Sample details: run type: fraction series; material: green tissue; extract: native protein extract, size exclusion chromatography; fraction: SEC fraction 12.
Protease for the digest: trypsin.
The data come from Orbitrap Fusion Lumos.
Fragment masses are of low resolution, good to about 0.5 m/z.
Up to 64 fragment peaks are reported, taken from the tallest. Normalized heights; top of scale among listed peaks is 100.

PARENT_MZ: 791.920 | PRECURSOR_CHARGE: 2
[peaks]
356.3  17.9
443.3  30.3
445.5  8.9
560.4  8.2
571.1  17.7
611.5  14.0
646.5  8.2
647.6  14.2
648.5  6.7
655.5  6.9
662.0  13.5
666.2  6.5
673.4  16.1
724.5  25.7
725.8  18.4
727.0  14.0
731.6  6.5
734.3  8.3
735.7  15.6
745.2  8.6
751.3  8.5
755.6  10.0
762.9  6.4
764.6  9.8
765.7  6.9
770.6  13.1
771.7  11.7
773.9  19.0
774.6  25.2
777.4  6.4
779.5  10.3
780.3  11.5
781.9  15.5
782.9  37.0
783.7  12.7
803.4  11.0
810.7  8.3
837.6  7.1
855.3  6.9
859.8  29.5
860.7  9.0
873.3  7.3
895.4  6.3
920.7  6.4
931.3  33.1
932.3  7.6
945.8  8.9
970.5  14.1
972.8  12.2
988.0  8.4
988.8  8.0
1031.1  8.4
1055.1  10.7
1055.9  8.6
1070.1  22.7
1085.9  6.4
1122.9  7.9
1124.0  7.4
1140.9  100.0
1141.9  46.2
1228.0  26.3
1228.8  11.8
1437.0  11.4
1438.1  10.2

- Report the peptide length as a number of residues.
  It has 15 residues.

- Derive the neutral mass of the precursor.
  Neutral mass = 2 × (m/z − 1.00728) = 1581.825 Da.

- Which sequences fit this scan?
  [+42.0106]-AELSPALADLDGQLK (prob. 0.99)

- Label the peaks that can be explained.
  b3 356.3; b4 443.3; y4 445.5; y5 560.4; y11^2+ 571.1; b6 611.5; y6-H2O 655.5; y6 673.4; b7 724.5; y14^2+ 735.7; y7-H2O 770.6; b8-H2O 777.4; parent-H2O^2+ 782.9; y8 859.8; y8 isotope 860.7; y9 972.8; y11-H2O 1122.9; y11 1140.9; y11 isotope 1141.9; y12 1228.0; y12 isotope 1228.8; b14 1437.0; b14 isotope 1438.1

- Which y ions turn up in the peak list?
  y4, y5, y6, y8, y9, y11, y12 and y14.

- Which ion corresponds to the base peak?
  The ion y11 accounts for m/z 1140.9: the last 11 residues (PALADLDGQLK), charge 1+.

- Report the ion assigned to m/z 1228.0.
  The ion y12 gives the peak at m/z 1228.0; it corresponds to the last 12 residues (SPALADLDGQLK), charge 1+.

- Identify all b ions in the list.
  b3, b4, b6, b7 and b14.